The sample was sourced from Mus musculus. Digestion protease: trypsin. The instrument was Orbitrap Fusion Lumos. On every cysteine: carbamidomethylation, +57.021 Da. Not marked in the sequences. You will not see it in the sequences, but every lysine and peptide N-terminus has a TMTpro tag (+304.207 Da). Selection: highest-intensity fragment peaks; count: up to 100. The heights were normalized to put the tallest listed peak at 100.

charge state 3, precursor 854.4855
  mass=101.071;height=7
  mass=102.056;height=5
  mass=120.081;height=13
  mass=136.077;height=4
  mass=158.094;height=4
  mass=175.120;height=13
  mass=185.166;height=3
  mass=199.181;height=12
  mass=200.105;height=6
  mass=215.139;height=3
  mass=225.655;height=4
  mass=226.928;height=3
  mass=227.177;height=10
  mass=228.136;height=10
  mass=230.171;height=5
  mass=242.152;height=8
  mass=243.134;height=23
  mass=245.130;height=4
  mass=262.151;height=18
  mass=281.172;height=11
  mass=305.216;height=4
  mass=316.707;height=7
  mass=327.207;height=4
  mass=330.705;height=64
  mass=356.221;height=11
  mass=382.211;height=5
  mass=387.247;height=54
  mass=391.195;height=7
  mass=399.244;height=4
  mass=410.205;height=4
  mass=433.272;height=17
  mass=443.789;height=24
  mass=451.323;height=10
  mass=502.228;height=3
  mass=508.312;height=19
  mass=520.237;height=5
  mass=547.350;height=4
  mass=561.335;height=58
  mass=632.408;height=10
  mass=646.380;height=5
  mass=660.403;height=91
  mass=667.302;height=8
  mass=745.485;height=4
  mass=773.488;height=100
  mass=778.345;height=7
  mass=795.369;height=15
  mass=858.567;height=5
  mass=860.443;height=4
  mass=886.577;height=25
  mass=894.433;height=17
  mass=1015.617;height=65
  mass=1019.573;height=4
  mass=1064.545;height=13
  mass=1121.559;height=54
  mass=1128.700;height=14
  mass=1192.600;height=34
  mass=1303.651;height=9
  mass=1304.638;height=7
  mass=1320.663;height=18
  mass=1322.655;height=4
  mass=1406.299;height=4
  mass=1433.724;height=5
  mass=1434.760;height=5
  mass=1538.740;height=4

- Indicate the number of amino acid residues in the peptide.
  20 residues.

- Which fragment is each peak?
  Q immonium	101.07
E immonium	102.06
F immonium	120.08
y1-NH3	158.09
y1	175.12
LL-CO internal	199.18
QA internal	200.11
LE-CO internal	215.14
LL internal	227.18
QV internal	228.14
LQ internal	242.15
LE internal	243.13
y2	262.15
intact tag	305.22
GGIV internal	327.21
LLE internal	356.22
y3	391.20
b1	433.27
y4-H2O	502.23
y4	520.24
b2	561.34
a3	632.41
b3	660.40
y5	667.30
b4	773.49
y6-NH3	778.35
y6	795.37
b5	886.58
y7	894.43
b6	1015.62
y9	1064.55
y10	1121.56
b7	1128.70
y11	1192.60
y12-NH3	1303.65
y12	1320.66

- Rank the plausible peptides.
  QQVLLELLQAGGIVQFEESR (0.99)

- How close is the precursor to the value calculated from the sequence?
  The deviation from the calculated m/z of 854.4801 is +6.3 ppm.

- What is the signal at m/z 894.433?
  m/z 894.433 is labelled y7, which refers to the last 7 residues (VQFEESR), charge 1+.

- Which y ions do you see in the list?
  y1, y2, y3, y4, y5, y6, y7, y9, y10, y11 and y12.

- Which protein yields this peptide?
  Vacuolar protein sorting-associated protein 8 homolog (Vps8, Q0P5W1), residues 874 to 893.